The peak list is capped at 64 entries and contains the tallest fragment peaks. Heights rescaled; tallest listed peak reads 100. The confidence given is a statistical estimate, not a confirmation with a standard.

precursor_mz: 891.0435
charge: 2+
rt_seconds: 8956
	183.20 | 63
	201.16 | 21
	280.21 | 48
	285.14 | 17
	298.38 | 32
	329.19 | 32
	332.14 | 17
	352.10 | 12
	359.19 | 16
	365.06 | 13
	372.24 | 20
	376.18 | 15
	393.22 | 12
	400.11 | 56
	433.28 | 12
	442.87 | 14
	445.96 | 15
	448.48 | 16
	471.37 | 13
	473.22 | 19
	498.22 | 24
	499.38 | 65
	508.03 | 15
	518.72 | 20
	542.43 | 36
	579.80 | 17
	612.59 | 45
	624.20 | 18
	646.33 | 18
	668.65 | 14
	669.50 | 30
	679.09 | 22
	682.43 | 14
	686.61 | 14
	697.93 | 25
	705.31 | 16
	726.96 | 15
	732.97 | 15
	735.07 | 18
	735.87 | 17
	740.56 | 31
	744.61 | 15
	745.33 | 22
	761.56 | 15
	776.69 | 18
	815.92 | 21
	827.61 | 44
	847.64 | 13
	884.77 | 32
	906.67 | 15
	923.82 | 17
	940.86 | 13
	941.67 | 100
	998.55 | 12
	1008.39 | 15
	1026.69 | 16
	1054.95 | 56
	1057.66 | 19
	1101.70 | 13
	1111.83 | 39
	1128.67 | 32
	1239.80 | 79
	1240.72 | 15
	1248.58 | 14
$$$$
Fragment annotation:
332.14 y3
542.43 y5
329.19 b1
499.38 b3
612.59 b4
669.50 b5
740.56 b6
827.61 b7
941.67 b9
1111.83 b11
1239.80 b12
471.37 a3
1026.69 a10
1240.72 b12 M+1
Best hit: [TMT6plex]-VAVLGASGGIGQPLSLL (confidence 99%)
Mods: a TMT 6/10/11-plex tag on the N-terminus
Molecular formula: C78[13C]4H142N19[15N]O23
Calculated monoisotopic mass: 1780.0661 Da
Precursor mass error: +3.5 ppm
Cleavages seen: 10 of 16
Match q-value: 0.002
Organism: Homo sapiens
Cleavage: one end was not made by the enzyme

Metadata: organism=Homo sapiens. Proteolytic enzyme: trypsin. Spectra were recorded on Orbitrap Fusion using HCD fragmentation. Low-resolution MS/MS; allow 0.5 m/z on fragment masses.